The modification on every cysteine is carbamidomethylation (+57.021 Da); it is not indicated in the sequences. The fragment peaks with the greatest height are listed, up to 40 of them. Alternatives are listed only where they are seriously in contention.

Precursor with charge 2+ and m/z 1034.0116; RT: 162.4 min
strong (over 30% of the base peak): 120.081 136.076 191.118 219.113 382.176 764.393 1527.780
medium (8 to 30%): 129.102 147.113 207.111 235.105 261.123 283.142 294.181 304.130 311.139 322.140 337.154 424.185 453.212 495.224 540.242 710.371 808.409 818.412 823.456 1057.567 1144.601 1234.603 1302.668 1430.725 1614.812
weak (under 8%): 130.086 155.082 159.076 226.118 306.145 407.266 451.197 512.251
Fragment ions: 147.11 = y1, 294.18 = y2, 407.27 = y3, 710.37 = y6, 823.46 = y7, 1057.57 = y9, 1144.60 = y10, 1302.67 = y12, 1430.73 = y14, 1527.78 = y15, 764.39 = y15++, 1614.81 = y16, 219.11 = b2, 382.18 = b3, 453.21 = b4, 540.24 = b5, 129.10 = y1-H2O, 130.09 = y1-NH3, 191.12 = a2, 512.25 = a5, 155.08 = PG internal, 159.08 = AS internal, 226.12 = PGA internal, 283.14 = PGAG internal, 304.13 = YAS-H2O internal, 311.14 = FY internal, 322.14 = YAS internal, 120.08 = immonium F, 136.08 = immonium Y
Proposed peptide: AFYASPGAGTSPHLSSELFK
Certainty: 99%
Elemental formula: C95H139N23O29 | Mass error: -1.1 ppm | Share of listed intensity explained: 86% | Backbone bonds with an ion: 13 of 19 | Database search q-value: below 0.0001 | Protein match: Tripartite tricarboxylate transporter family receptor (L490_0923, A0ABR4RGP8) | Residues: 159-178 | Order taken from the database: A1-F2, G7-A8, G9-T10, P12-H13, S15-E17

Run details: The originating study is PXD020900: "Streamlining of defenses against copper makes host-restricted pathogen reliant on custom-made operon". Derived from Bordetella bronchiseptica. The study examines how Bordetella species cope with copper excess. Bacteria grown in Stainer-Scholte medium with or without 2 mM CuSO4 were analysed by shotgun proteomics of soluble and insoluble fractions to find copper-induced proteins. Recorded for this sample: material: cells; medium: Stainer-Scholte medium. Protein cleavage by trypsin. Spectrometer: Q Exactive.